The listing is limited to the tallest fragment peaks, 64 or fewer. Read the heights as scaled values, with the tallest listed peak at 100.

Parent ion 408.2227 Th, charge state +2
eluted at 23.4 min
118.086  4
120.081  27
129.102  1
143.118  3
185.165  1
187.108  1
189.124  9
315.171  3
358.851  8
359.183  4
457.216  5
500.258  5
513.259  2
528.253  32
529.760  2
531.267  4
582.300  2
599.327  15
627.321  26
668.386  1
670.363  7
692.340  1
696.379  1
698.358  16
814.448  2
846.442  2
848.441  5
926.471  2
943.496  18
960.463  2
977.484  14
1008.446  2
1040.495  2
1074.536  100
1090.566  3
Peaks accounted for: 118.086 (y1 +V), 189.124 (y2 +A), 457.216 (b4), 528.253 (b5 +A), 627.321 (b6 +V), 698.358 (b7 +A), 500.258 (a5), 599.327 (a6), 670.363 (a7)
Call: REGNAVAV (probable); else DRQGAVAV (outside chance)
The fragments do not clearly separate these candidates.
Modifications: none
Molecular formula: C33H58N12O12
Cleavages seen: 4 of 7
Protein: Scaffold protein ILK (ILK, Q13418)
Protein positions: 9-16
Measured neutral mass: 814.431 Da
Probably mixed in: FPERKEREM (3+, m/z 407.87): 692.340 (y5), 848.441 (y6), 977.484 (y7), 1074.536 (y8)

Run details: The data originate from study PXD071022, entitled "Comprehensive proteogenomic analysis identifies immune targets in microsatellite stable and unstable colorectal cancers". Source species: Homo sapiens. Sample details: material: primary tumor tissue (large intestine); clinical group: colorectal adenocarcinoma; extract: HLA class I peptides (W6/32 immunoprecipitation). The peptides went into the measurement without being digested by a protease. The mass spectrometer used for acquisition was Orbitrap Ascend.